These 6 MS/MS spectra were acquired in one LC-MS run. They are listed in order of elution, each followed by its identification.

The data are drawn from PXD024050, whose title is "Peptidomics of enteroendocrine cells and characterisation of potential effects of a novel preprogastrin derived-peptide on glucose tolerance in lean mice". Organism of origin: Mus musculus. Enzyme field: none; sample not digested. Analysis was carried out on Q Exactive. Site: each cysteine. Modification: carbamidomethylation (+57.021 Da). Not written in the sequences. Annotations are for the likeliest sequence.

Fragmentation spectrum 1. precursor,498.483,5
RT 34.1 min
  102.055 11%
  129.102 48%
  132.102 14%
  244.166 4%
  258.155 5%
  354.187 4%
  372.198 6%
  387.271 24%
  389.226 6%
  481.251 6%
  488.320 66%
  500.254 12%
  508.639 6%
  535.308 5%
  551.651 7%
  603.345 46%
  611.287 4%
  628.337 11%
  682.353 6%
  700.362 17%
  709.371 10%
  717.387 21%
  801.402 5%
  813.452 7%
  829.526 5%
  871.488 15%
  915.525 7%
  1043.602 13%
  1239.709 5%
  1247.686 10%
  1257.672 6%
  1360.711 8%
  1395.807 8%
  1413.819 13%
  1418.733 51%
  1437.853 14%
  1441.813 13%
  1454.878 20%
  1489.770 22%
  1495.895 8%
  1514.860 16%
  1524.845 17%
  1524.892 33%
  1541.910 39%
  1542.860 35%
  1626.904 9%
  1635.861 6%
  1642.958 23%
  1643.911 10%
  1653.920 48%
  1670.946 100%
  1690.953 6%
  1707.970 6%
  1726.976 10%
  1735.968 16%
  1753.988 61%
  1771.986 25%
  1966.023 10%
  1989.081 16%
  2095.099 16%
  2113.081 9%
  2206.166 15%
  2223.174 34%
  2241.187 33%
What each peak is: E immonium 102.055; y_1 132.102; int. TR 258.155; y_3 387.271; y_4 488.320; y_5 603.345; y_6-NH3 700.362; y_6 717.387; y_7-NH3 801.402; b_7 829.526; b_11-NH3 1239.709; b_13-NH3 1437.853; b_13 1454.878; b_14-NH3 1524.892; b_14 1541.910; a_15 1642.958; b_15-NH3 1653.920; b_15 1670.946; b_16-H2O 1753.988; b_16 1771.986; b_20-NH3 2241.187
Top hit: KTTTRKIVDGRVVSETNDTRVL
P(correct): 90%
Lower-ranked matches: none

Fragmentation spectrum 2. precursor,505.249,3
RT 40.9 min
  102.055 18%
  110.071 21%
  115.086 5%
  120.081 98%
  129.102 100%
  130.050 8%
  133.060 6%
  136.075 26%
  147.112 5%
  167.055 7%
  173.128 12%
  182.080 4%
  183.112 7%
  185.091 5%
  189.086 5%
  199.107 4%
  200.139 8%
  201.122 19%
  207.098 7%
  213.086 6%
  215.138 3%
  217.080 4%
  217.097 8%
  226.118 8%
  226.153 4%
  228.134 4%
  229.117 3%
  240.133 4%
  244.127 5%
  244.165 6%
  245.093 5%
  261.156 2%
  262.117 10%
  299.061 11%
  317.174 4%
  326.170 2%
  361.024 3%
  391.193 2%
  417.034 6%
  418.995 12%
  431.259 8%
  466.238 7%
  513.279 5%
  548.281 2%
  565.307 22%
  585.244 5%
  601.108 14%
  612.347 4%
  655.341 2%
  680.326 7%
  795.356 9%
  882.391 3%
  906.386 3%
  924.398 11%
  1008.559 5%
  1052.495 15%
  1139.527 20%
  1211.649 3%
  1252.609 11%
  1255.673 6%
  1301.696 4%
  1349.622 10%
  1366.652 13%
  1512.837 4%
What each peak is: E immonium 102.055; F immonium 120.081; Y immonium 136.075; int. LS-CO 173.128; y_1 182.080; int. LS-H2O 183.112; int. NL-CO 200.139; int. LS 201.122; int. NL 228.134; b_2-NH3 245.093; b_2 262.117; y_3 466.238; y_4-NH3 548.281; y_4 565.307; y_5 680.326; y_6 795.356; y_7-H2O 906.386; y_7 924.398; y_8 1052.495; y_9 1139.527; y_10 1252.609; y_11-NH3 1349.622; y_11 1366.652
Top hit: FNLSKEDDVRQY
P(correct): 99%
Lower-ranked matches: none

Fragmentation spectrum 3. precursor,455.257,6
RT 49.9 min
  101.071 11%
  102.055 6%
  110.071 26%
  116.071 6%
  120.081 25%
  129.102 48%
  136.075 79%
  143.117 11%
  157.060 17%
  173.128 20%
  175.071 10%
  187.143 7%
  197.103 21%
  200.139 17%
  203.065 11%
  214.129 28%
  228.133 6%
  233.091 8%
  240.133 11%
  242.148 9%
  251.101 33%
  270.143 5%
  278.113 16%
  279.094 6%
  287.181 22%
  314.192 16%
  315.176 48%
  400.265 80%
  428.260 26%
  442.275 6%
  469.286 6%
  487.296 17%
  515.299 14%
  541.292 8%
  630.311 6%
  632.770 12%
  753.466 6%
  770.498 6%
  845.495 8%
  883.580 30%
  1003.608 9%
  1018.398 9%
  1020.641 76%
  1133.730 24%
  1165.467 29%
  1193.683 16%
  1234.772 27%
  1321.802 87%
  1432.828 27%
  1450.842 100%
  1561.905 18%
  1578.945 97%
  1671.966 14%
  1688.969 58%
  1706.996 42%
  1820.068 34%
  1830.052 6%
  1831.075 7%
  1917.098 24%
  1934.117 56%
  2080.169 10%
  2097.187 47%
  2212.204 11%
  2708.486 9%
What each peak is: Q immonium 101.071; E immonium 102.055; H immonium 110.071; Y immonium 136.075; int. SD-CO 175.071; b_2-NH3 197.103; int. NI-CO 200.139; int. SD 203.065; b_2 214.129; int. NI 228.133; int. IQ 242.148; int. DY-CO 251.101; int. YN 278.113; int. DY 279.094; a_3 287.181; b_3 315.176; a_4 400.265; b_4 428.260; a_5 487.296; b_5 515.299; b_6 630.311; y_7-NH3 753.466; y_7 770.498; y_15-NH3²⁺ 845.495; y_8 883.580; y_9-NH3 1003.608; y_9 1020.641; y_10 1133.730; y_11 1234.772; y_12 1321.802; y_13-H2O 1432.828; y_13 1450.842; y_14-NH3 1561.905; y_14 1578.945; y_15-H2O 1688.969; y_15 1706.996; y_16 1820.068; y_17-NH3 1917.098; y_17 1934.117; y_18-NH3 2080.169; y_18 2097.187; y_19 2212.204
Top hit: GRTLSDYNIQKESTLHLVLRLRGG
P(correct): 99%
Lower-ranked matches: none

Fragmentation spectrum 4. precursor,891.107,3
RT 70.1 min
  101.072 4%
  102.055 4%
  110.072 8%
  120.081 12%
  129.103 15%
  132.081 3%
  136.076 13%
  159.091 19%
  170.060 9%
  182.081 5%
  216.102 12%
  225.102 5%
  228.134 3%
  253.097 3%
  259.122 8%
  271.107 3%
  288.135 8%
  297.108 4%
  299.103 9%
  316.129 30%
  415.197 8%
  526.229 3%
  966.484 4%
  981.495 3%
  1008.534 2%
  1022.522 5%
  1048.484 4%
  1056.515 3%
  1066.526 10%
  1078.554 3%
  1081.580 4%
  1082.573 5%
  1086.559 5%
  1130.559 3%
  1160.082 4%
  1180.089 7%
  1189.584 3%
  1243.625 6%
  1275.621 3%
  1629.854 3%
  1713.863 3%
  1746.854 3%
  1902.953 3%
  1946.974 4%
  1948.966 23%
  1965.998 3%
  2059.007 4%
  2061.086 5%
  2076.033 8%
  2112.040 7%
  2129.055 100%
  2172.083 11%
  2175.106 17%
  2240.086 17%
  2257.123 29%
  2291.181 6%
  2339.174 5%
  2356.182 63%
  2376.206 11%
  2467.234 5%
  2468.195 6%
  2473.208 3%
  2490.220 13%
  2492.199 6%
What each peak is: Q immonium 101.072; E immonium 102.055; F immonium 120.081; Y immonium 136.076; W immonium 159.091; y_1 182.081; int. VQ 228.134; a_2 288.135; b_2 316.129; b_3 415.197; b_4-NH3 526.229; b_17²⁺ 1022.522; y_18-NH3²⁺ 1056.515; y_9 1081.580; b_18²⁺ 1086.559; b_19²⁺ 1160.082; b_20-NH3²⁺ 1180.089; b_14 1746.854; y_18-NH3 2112.040; y_18 2129.055; b_18 2172.083; y_19-NH3 2240.086; y_19 2257.123; y_20-NH3 2339.174; y_20 2356.182; b_20 2376.206; y_21-H2O 2467.234; y_21-NH3 2468.195; b_21-NH3 2473.208; b_21 2490.220
Top hit: WEVQPATFRCVTDRLAIQFGNY
P(correct): 90%
Lower-ranked matches: none

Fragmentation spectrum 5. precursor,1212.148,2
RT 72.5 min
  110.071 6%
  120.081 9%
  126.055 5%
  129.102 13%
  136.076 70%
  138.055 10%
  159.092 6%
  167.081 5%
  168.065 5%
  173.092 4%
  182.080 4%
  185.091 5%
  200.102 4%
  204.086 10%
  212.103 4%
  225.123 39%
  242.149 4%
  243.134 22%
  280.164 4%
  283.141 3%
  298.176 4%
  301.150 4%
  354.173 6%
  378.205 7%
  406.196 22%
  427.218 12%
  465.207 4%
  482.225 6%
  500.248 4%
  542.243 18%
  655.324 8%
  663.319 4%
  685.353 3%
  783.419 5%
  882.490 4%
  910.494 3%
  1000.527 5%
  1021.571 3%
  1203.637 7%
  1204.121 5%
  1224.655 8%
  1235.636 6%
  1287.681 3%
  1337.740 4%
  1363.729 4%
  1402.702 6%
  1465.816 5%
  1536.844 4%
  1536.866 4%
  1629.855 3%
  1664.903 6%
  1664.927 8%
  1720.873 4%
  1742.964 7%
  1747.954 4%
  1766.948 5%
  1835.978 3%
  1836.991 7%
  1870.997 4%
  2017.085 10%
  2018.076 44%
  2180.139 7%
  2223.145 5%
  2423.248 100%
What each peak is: Y immonium 136.076; int. PS-H2O 167.081; int. TA 173.092; y_1 182.080; int. PS 185.091; int. QA 200.102; b_2-H2O 225.123; int. IQ 242.149; b_2 243.134; int. PSL-H2O 280.164; int. AQT-H2O 283.141; int. PSL 298.176; int. AQT 301.150; y_3 354.173; a_3 378.205; b_3 406.196; int. PSLE 427.218; y_4-NH3 465.207; y_4 482.225; int. PSLED 542.243; y_6-H2O 663.319; b_6-H2O 685.353; y_18-H2O²⁺ 1000.527; y_9 1021.571; precursor-NH3²⁺ 1203.637; b_11 1287.681; b_12 1402.702; b_14 1629.855; b_15 1742.964; b_16 1870.997; y_18 2018.076
Top hit: [Acetyl]-SLYPSLEDLKVDKVIQAQTAY
P(correct): 90%
Lower-ranked matches: none

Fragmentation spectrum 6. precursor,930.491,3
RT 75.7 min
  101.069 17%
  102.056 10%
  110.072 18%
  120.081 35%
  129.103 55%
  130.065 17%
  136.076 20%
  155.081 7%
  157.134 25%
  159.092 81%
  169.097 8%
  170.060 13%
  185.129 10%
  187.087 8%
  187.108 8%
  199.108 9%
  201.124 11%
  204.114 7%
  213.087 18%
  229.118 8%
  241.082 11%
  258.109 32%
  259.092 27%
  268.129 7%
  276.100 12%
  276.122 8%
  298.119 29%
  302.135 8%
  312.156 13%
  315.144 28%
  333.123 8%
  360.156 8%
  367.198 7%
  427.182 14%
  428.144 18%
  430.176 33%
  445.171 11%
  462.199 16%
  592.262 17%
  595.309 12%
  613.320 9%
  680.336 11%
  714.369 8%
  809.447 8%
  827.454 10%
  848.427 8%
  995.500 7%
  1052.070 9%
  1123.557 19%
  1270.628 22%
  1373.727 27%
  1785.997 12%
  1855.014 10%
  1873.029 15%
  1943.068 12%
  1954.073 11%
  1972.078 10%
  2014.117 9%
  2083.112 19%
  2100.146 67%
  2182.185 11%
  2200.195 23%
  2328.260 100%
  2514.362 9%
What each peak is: E immonium 102.056; F immonium 120.081; int. LA-CO 157.134; W immonium 159.092; int. SV-H2O 169.097; int. LA 185.129; int. SV 187.108; int. PT 199.108; a_2 201.124; int. DP 213.087; b_2 229.118; y_2-H2O 258.109; y_2-NH3 259.092; y_2 276.122; int. QW 315.144; y_3-NH3 445.171; y_3 462.199; b_6-H2O 595.309; b_6 613.320; b_7 714.369; b_8-H2O 809.447; b_8 827.454; b_17 1943.068; b_18 2014.117; b_19-H2O 2083.112; b_20-H2O 2182.185; b_20 2200.195; b_21 2328.260; b_22 2514.362
Top hit: LDPTSVTLKPMEIRTFLASVQWQE
P(correct): 90%
Lower-ranked matches: none